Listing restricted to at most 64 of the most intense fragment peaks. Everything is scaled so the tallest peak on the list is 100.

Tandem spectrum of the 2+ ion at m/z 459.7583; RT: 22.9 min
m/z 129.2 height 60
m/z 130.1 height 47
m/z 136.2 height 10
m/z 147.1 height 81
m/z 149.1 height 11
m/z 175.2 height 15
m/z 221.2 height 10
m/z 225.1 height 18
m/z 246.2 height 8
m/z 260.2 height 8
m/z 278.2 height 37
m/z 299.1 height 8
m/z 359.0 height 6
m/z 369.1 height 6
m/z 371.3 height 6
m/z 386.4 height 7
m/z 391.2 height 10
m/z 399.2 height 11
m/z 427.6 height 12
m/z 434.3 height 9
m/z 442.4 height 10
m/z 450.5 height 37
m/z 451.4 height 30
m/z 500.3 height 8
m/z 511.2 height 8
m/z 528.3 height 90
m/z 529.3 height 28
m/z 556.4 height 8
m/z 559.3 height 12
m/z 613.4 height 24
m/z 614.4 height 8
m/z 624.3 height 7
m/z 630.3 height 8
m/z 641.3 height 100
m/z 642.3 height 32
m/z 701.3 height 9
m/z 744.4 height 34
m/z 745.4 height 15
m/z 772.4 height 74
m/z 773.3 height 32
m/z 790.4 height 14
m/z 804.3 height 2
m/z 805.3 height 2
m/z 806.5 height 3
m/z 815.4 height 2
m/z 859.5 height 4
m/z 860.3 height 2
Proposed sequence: RLEEIMK (confidence 70%)
Observed mass: 917.502 Da
Peak identities: a1 (129.2), y1 (147.1), y2-H2O (260.2), y2 (278.2), a3 (371.3), y3 (391.2), b3 (399.2), prec-H2O++ (450.5), a4 (500.3), b4-NH3 (511.2), b4 (528.3), b4 isotope (529.3), b5-NH3 (624.3), b5 (641.3), b5 isotope (642.3), b6 (772.4), b6 isotope (773.3)

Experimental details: The origin of the sample is Mus musculus. Digestion: trypsin. Acquisition: HCD on Orbitrap Fusion. Expect fragment mass errors of up to 0.5 m/z.